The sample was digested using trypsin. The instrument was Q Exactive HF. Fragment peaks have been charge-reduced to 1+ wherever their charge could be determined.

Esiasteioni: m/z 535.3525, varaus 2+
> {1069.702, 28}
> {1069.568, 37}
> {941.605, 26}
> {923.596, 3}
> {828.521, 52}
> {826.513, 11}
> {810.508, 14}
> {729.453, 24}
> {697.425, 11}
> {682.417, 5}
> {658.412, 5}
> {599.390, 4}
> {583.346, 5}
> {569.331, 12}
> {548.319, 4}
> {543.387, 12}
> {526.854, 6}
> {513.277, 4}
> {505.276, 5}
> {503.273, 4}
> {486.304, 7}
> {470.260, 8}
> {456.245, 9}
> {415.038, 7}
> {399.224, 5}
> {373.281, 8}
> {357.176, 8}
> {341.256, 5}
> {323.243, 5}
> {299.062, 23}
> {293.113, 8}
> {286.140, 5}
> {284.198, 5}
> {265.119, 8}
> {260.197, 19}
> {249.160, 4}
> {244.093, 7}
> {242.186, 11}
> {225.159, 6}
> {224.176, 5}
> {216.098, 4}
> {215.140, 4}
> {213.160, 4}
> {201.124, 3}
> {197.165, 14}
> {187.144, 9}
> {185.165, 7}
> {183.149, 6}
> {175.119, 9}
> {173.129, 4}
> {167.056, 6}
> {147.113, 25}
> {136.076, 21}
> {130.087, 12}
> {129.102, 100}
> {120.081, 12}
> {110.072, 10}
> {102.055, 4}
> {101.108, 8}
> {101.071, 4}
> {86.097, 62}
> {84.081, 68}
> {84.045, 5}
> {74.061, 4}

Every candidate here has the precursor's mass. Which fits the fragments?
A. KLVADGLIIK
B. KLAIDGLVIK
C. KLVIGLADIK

A, sequence KLVADGLIIK. b and y ions matched to peaks: 13 for A, 7 for B and 9 for C.

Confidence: firm
Matched peaks:
m/z 84.081: immonium K-NH3
m/z 86.097: immonium L/I
m/z 101.108: a1
m/z 129.102: y1-H2O
m/z 130.087: y1-NH3
m/z 147.113: y1
m/z 224.176: b2-H2O
m/z 225.159: b2-NH3
m/z 242.186: b2
m/z 244.093: int. ADG
m/z 260.197: y2
m/z 284.198: int. LVA
m/z 286.140: int. VAD
m/z 323.243: b3-H2O
m/z 341.256: b3
m/z 357.176: int. ADGL
m/z 373.281: y3
m/z 399.224: int. LVAD
m/z 543.387: y5
m/z 658.412: y6
m/z 697.425: b7
m/z 729.453: y7
m/z 810.508: b8
m/z 828.521: y8
m/z 923.596: b9
m/z 941.605: y9
m/z 1069.702: prec